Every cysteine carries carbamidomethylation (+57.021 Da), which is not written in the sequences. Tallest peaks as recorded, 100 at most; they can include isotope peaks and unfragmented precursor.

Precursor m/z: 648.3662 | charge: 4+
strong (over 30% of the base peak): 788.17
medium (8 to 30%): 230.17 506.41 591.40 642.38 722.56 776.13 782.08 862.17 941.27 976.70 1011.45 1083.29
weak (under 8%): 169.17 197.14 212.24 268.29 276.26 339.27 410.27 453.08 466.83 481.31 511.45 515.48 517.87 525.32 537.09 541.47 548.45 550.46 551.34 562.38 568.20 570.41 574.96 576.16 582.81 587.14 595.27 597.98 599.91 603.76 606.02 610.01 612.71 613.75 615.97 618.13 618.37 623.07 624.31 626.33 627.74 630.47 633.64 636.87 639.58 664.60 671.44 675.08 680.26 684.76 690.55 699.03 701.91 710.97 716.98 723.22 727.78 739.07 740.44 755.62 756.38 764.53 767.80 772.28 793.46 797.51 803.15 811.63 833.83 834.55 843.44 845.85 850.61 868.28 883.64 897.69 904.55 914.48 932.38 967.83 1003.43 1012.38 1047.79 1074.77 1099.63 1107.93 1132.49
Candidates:
- TKPVAAAASATAPAKRPASATPGQNKK [confident, 99%]
Modifications: none; Chemical formula: C111H192N36O35; Calculated monoisotopic mass: 2589.4351 Da; Mass error: +0.2 ppm; Matched intensity: 47%; Bonds covered: 11 of 26; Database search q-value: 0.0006; Species: Pogona vitticeps; Observed mass: 2589.436 Da
Ions assigned: 671.44 [y6] | 843.44 [y8] | 776.13 [y15++] | 811.63 [y16++] | 862.17 [y17++] | 897.69 [y18++] | 941.27 [y19++] | 976.70 [y20++] | 1047.79 [y22++] | 1083.29 [y23++] | 722.56 [y23+++] | 788.17 [y25+++] | 230.17 [b2] | 639.58 [b7] | 212.24 [b2-H2O]

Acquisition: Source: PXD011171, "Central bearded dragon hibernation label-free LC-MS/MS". Species: Pogona vitticeps. The study profiles transcriptome and proteome changes across the hibernation season in a reptile, the central bearded dragon. Brain, heart and skeletal muscle were taken from three male animals per time point; proteomics compared late hibernation with 2 months post-arousal using label-free quantification. Digest: trypsin. Instrument used: Orbitrap Fusion Lumos. Expect fragment mass errors of up to 0.5 m/z.